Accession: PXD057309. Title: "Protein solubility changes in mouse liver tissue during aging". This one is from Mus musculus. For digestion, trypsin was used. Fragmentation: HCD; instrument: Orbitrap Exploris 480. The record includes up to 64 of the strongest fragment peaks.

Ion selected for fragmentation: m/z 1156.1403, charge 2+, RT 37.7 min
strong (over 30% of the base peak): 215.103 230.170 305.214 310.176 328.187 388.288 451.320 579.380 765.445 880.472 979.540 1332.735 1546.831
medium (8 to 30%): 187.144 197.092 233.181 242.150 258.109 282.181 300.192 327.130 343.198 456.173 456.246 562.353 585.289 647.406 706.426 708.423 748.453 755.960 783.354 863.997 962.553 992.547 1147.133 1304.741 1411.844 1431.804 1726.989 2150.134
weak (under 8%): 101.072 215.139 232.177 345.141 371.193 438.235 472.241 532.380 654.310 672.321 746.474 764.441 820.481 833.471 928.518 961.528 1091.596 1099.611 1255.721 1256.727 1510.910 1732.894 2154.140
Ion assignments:
451.320,y1 +K[TMTpro]
579.380,y2 +Q
708.423,y3 +E
765.445,y4 +G
880.472,y5 +D
979.540,y6 +V
1411.844,y7 +K[TMTpro]
706.426,y7++
1510.910,y8 +V
755.960,y8++
820.481,y9++ +E
1726.989,y10 +S
863.997,y10++
928.518,y11++ +E
992.547,y12++ +Q
1099.611,y14++ +TL
215.103,b2 +[Acetyl]-AT
328.187,b3 +L
456.246,b4 +Q
585.289,b5 +E
672.321,b6 +S
1332.735,b9 +EVK[TMTpro]
1431.804,b10 +V
1546.831,b11 +D
1732.894,b13 +GE
562.353,y2-NH3
961.528,y6-H2O
197.092,b2-H2O
310.176,b3-H2O
438.235,b4-H2O
654.310,b6-H2O
783.354,b7-H2O
300.192,a3
1304.741,a9
1147.133,p-H2O++
187.144,internal-TL-CO
215.139,internal-TL
242.150,internal-LQ
258.109,internal-QE
327.130,internal-QES-H2O
343.198,internal-TLQ
345.141,internal-QES
371.193,internal-LQE
472.241,internal-TLQE
532.380,internal-VK[TMTpro]
647.406,internal-K[TMTpro]VD
746.474,internal-VK[TMTpro]VD
748.453,internal-SEVK[TMTpro]
101.072,immonium Q
305.214,cleaved tag
Peptide call: [Acetyl]-ATLQESEVK[TMTpro]VDGEQK[TMTpro], probability 99%
Theoretical neutral mass: 2310.2564 Da; Explained intensity: 85%; Source protein: Lysine--tRNA ligase (Kars1, Q99MN1); Residues: 2-16; Species: Mus musculus; Measured neutral mass: 2310.266 Da